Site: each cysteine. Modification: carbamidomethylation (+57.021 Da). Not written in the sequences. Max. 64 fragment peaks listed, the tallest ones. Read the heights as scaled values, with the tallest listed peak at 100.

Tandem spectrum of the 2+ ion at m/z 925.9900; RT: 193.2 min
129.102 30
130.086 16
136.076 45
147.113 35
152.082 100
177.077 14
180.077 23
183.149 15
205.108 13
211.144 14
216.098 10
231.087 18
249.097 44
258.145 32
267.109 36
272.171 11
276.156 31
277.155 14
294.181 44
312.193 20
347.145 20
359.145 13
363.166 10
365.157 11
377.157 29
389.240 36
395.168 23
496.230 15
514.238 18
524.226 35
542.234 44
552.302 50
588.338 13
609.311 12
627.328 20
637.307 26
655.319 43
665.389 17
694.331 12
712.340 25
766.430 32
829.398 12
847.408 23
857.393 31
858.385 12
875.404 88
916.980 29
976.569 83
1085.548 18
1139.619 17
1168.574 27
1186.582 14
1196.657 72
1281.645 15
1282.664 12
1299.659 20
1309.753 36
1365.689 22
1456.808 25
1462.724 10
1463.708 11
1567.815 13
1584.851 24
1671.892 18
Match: (ac)-HSQFLGYPITLYLEK - low, 50%; alternatively (ac)-HSQFIGYPITLYLEK - low, 50%
Mass alone cannot separate the I and L versions.
Ions assigned for the first candidate:
  129.102 y1-H2O
  130.086 y1-NH3
  136.076 Y immonium
  147.113 y1
  152.082 a1
  180.077 b1
  183.149 int(PI-CO)
  211.144 int(PI)
  216.098 int(SQ)
  249.097 b2-H2O
  258.145 y2-H2O
  267.109 b2
  276.156 y2
  277.155 int(LY)
  294.181 int(PIT-H2O)
  312.193 int(PIT)
  363.166 int(SQF)
  377.157 b3-H2O
  389.240 y3
  395.168 b3
  514.238 a4
  524.226 b4-H2O
  542.234 b4
  552.302 y4
  588.338 int(PITLY)
  627.328 a5
  637.307 b5-H2O
  655.319 b5
  665.389 y5
  694.331 b6-H2O
  712.340 b6
  766.430 y6
  847.408 a7
  857.393 b7-H2O
  858.385 b7-NH3
  875.404 b7
  916.980 prec-H2O++
  976.569 y8
  1085.548 b9
  1139.619 y9
  1168.574 b10-H2O
  1186.582 b10
  1196.657 y10
  1281.645 b11-H2O
  1282.664 b11-NH3
  1299.659 b11
  1309.753 y11
  1456.808 y12
  1462.724 b12
  1567.815 y13-NH3
  1584.851 y13
  1671.892 y14

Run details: Sample organism: Homo sapiens. Experimental condition: strain: OVISE; material: cultured cells; genotype: ARID1A mutant with tet-inducible wild-type ARID1A; treatment: vehicle (DMSO); time: 96 h; medium: RPMI 1640 with 10% fetal calf serum. Proteins were cut into peptides with trypsin. For these spectra the fragmentation method was HCD.